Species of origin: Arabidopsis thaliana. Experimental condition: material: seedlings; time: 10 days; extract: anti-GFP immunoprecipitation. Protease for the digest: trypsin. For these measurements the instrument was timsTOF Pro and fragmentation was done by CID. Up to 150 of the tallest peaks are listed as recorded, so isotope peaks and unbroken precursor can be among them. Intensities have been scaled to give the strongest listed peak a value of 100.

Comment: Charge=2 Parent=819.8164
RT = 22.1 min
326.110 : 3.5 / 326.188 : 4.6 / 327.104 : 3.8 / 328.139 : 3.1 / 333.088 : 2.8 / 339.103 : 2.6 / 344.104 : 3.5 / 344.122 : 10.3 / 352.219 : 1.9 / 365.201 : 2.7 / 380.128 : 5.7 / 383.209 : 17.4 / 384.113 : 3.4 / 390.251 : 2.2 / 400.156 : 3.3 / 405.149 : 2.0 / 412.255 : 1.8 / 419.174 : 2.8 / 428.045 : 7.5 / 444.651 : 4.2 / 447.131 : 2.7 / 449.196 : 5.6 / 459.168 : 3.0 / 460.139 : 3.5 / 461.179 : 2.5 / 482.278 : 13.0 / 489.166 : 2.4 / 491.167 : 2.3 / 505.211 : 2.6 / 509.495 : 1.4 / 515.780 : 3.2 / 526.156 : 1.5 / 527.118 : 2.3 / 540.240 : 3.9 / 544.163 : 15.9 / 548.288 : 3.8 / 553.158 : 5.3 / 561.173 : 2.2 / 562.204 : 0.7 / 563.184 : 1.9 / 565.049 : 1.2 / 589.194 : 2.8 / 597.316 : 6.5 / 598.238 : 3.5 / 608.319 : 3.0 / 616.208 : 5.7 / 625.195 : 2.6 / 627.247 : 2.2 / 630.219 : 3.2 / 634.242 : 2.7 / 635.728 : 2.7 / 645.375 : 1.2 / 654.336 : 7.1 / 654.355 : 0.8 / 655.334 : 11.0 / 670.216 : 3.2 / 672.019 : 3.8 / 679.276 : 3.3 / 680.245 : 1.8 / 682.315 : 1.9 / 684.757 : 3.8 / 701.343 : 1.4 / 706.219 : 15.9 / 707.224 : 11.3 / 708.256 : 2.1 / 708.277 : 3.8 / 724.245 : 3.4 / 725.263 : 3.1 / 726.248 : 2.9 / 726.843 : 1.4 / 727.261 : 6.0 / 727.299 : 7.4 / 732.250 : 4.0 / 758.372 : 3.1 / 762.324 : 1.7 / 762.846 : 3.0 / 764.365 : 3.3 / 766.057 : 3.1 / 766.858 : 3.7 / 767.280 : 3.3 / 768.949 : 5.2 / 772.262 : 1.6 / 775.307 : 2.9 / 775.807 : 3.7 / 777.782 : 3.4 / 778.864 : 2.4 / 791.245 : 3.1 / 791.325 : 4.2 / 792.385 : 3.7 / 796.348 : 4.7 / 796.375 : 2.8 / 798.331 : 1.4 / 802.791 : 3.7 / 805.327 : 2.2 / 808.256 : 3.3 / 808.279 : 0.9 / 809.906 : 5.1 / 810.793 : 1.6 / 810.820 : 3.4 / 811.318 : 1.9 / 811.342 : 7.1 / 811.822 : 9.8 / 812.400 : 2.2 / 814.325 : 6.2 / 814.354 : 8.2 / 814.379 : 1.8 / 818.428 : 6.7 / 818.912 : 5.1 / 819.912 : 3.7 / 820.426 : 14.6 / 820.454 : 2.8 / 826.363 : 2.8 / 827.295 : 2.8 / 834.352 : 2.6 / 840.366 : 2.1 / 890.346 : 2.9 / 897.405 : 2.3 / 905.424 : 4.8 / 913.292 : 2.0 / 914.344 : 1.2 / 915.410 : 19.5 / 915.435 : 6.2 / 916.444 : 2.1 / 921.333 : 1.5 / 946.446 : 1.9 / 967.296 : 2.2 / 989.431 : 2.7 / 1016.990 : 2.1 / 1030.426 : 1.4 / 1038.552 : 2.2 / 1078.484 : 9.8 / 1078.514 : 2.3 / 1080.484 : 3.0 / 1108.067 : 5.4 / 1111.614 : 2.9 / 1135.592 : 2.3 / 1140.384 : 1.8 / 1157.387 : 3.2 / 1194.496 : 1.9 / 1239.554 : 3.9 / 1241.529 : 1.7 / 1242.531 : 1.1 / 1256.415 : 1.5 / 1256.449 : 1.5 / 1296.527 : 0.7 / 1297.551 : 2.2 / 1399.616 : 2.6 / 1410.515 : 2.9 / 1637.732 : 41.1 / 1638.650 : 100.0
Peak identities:
- b4-H2O, 326.11
- y3, 326.19
- b4-NH3, 327.10
- int DGC(+57.02), 333.09
- b4, 344.12
- y4-H2O, 365.20
- y4, 383.21
- b5-NH3, 384.11
- y9-H2O^2, 449.20
- y5, 482.28
- b6-NH3, 544.16
- b6, 561.17
- y6, 597.32
- y7, 654.34
- b7-H2O, 706.22
- b7-H2O 13C, 707.22
- b7, 724.25
- b15^2, 775.31
- b15^2 13C, 775.81
- y15^2, 791.33
- y8-H2O, 796.35
- b8-NH3, 808.26
- p-H2O^2, 810.82
- p-H2O^2 13C, 811.32
- y8, 814.35
- y9-H2O, 897.41
- y9, 915.41
- y10, 1078.48
- b11, 1157.39
- b12, 1256.45
- p, 1638.65
First choice: GGNDGC(+57.02)YTC(+57.02)GDVGHVA (almost certain, 99%)
Mass error: -1.0 ppm; Cleavages seen: 11 of 15; Taxon: Arabidopsis thaliana